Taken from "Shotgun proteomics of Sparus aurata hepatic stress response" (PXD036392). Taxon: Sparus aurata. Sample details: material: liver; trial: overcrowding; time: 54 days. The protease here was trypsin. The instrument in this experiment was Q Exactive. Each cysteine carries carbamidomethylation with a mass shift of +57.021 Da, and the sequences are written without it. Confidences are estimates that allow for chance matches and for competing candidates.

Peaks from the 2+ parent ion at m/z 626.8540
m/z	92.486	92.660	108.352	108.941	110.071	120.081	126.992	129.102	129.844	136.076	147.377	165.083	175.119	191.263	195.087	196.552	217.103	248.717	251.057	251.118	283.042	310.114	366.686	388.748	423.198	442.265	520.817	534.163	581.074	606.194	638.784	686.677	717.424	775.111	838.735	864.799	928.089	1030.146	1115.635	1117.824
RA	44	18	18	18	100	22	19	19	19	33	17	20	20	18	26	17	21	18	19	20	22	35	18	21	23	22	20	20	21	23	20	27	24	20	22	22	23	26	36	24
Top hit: HGDLLILNTTR
Conf.: near certain
Close rivals: none found
Modified residues: none; Formula: C54H93N17O17; Backbone bonds with an ion: 6 of 10; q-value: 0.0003; From protein: Probable imidazolonepropionase (AMDHD1, A0A671WWB4); Location: 388-398; Organism: Sparus aurata; Measured neutral mass: 1251.693 Da
Ions assigned: imm. H at 110.071 | y1 at 175.119 | b2 at 195.087 | b3 at 310.114 | b4 at 423.198 | internal-ILNT at 442.265 | y6 at 717.424 | y10 at 1115.635